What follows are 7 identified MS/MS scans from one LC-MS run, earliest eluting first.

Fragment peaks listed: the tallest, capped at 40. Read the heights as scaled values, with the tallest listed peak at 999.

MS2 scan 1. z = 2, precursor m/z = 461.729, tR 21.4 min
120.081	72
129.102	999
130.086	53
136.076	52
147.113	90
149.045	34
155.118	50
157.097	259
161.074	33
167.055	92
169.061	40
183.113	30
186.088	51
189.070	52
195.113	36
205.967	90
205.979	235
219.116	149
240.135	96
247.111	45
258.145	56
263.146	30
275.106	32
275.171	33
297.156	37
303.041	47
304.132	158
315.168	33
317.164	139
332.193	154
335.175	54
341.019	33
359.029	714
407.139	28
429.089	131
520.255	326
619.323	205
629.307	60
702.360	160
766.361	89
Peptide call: GVM[+15.9949]VGMGQK
How sure: 0.99
Fragment annotation:
m/z 129.10: a2
m/z 130.09: y1-NH3
m/z 147.11: y1
m/z 157.10: b2
m/z 161.07: int GM-CO
m/z 186.09: int GQ
m/z 189.07: int GM
m/z 219.12: int VM[+15.9949]-CO
m/z 240.14: b3-CH4SO
m/z 247.11: int VM[+15.9949]
m/z 258.15: y2-NH3
m/z 275.17: y2
m/z 304.13: b3
m/z 315.17: y3-NH3
m/z 332.19: y3
m/z 520.26: y5
m/z 619.32: y6
m/z 702.36: y7-CH4SO
m/z 766.36: y7

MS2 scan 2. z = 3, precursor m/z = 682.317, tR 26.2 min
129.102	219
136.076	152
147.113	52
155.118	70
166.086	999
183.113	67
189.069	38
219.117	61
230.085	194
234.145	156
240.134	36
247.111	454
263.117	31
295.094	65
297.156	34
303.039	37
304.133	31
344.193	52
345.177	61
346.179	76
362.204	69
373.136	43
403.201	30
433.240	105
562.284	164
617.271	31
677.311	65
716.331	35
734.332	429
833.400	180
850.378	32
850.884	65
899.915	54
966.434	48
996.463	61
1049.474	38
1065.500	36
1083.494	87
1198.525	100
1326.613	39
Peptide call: VM[+15.9949]VGMGQKDSYVGDEAQSK
How sure: 0.99
Fragment annotation:
m/z 129.10: y1-H2O
m/z 136.08: immonium Y
m/z 147.11: y1
m/z 183.11: b2-CH4SO
m/z 189.07: int GM
m/z 219.12: a2
m/z 234.15: y2
m/z 247.11: b2
m/z 304.13: int M[+15.9949]VG
m/z 344.19: y3-H2O
m/z 345.18: y3-NH3
m/z 346.18: b3
m/z 362.20: y3
m/z 373.14: int GDEA
m/z 403.20: b4
m/z 433.24: y4
m/z 562.28: y5
m/z 677.31: y6
m/z 734.33: y7
m/z 833.40: y8
m/z 850.38: y16 2+
m/z 899.92: y17 2+
m/z 996.46: y9
m/z 1049.47: b10
m/z 1083.49: y10
m/z 1198.53: y11
m/z 1326.61: y12

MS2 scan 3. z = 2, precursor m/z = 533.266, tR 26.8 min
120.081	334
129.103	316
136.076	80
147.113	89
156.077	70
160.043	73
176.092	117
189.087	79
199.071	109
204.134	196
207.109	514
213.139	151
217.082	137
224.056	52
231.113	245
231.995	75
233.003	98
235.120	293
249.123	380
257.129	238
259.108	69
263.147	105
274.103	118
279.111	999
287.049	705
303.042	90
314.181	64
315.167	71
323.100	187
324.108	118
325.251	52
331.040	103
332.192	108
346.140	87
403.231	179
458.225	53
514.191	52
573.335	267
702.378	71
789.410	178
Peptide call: EFSEGLAQGK
How sure: 0.99
Fragment annotation:
m/z 120.08: immonium F
m/z 129.10: y1-H2O
m/z 147.11: y1
m/z 204.13: y2
m/z 249.12: a2
m/z 259.11: b2-H2O
m/z 274.10: int SEG
m/z 314.18: y3-H2O
m/z 315.17: y3-NH3
m/z 332.19: y3
m/z 346.14: b3-H2O
m/z 403.23: y4
m/z 573.34: y6
m/z 702.38: y7
m/z 789.41: y8

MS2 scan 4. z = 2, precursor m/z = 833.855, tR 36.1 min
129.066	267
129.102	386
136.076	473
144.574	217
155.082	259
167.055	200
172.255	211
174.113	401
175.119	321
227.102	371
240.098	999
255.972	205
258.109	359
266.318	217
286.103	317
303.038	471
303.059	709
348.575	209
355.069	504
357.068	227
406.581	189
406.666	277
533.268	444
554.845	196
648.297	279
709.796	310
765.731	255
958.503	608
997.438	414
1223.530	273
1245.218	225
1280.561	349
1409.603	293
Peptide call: EQEGPEYWDQETR
How sure: 0.99
Fragment annotation:
m/z 136.08: immonium Y
m/z 175.12: y1
m/z 240.10: b2-H2O
m/z 258.11: b2
m/z 533.27: y4
m/z 648.30: y5
m/z 997.44: y7
m/z 1223.53: y9
m/z 1280.56: y10
m/z 1409.60: y11

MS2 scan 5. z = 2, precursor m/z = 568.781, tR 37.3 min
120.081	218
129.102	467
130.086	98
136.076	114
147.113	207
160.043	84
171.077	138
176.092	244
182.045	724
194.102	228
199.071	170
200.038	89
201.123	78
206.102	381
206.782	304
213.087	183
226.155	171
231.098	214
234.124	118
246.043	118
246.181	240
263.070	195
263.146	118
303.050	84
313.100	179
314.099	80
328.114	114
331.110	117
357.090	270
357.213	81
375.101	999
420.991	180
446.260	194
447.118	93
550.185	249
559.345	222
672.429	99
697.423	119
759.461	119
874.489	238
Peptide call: DM[+15.9949]DSIIAEVK
How sure: 0.99
Fragment annotation:
m/z 129.10: y1-H2O
m/z 130.09: y1-NH3
m/z 147.11: y1
m/z 199.07: b2-CH4SO
m/z 246.18: y2
m/z 263.07: b2
m/z 314.10: b3-CH4SO
m/z 357.21: y3-H2O
m/z 446.26: y4
m/z 447.12: b4-H2O
m/z 559.35: y5
m/z 672.43: y6
m/z 759.46: y7
m/z 874.49: y8

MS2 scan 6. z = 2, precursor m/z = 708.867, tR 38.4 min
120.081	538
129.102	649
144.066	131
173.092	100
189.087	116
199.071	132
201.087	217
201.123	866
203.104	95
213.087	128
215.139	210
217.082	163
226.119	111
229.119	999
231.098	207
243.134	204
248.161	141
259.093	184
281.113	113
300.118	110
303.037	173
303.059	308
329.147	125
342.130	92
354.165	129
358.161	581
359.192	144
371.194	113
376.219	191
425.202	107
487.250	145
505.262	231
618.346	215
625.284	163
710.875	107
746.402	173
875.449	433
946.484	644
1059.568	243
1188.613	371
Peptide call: VEELAEQLEQTK
How sure: 0.99
Fragment annotation:
m/z 129.10: y1-H2O
m/z 173.09: int AE-CO
m/z 201.09: int AE
m/z 201.12: a2
m/z 215.14: int EL-CO
m/z 229.12: b2
m/z 231.10: int EE-CO
m/z 243.13: int EL
m/z 248.16: y2
m/z 259.09: int EE
m/z 329.15: int AEQ
m/z 358.16: b3
m/z 359.19: y3-NH3
m/z 371.19: int EQL
m/z 376.22: y3
m/z 487.25: y4-H2O
m/z 505.26: y4
m/z 618.35: y5
m/z 746.40: y6
m/z 875.45: y7
m/z 946.48: y8
m/z 1059.57: y9
m/z 1188.61: y10

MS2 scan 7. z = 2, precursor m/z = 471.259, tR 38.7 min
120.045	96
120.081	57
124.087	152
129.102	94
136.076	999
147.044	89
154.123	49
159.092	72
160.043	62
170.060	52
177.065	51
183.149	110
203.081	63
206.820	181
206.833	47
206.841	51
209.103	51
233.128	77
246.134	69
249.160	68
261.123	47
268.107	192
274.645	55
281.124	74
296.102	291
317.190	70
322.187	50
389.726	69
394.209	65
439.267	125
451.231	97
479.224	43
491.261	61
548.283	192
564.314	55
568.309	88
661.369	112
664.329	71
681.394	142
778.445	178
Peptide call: YPIEHGII
How sure: 0.98
Fragment annotation:
m/z 136.08: immonium Y
m/z 233.13: a2
m/z 261.12: b2
m/z 389.73: y7 2+
m/z 439.27: y4
m/z 568.31: y5
m/z 681.39: y6
m/z 778.45: y7

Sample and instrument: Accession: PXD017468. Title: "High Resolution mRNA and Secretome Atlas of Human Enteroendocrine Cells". This sample is of Homo sapiens origin. Sample conditions: material: organoid conditioned medium; treatment: forskolin; dose: 10 µM; time: 24 h secretion after 5 days differentiation; extract: 10 kDa filtrate, endogenous peptides. Enzymatic digestion was performed using trypsin. Fragmentation by HCD; spectra measured on Q Exactive HF.